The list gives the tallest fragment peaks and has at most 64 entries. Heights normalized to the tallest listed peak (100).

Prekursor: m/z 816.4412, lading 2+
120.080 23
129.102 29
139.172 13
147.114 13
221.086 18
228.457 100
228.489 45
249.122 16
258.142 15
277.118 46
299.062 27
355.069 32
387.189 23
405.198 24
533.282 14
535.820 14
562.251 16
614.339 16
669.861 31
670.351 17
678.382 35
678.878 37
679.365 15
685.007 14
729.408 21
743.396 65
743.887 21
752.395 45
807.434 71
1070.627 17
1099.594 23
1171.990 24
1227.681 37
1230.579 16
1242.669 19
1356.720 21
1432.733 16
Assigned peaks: F immonium = 120.08, y1-H2O = 129.10, y1 = 147.11, a2 = 249.12, y2-H2O = 258.14, b2 = 277.12, y3-H2O = 387.19, y3 = 405.20, y9++ = 535.82, b5 = 562.25, b11++ = 614.34, b12-H2O++ = 669.86, b12-NH3++ = 670.35, y12++ = 678.38, b12++ = 678.88, y6 = 729.41, b13++ = 743.40, p-H2O++ = 807.43, y9 = 1070.63, b10 = 1099.59, b11 = 1227.68, y11 = 1242.67, b12 = 1356.72
Rank 1: FELGDGRKPVKEEK
Match confidence: near certain
Formula: C72H118N20O23
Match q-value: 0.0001

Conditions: This one is from Homo sapiens. Conditions of this sample: strain: HEK-293T; material: nuclear extract; extract: mNeonGreen-Trap immunoprecipitation. The sample was digested using trypsin. Spectra were acquired by HCD fragmentation; the instrument was Orbitrap Exploris 480.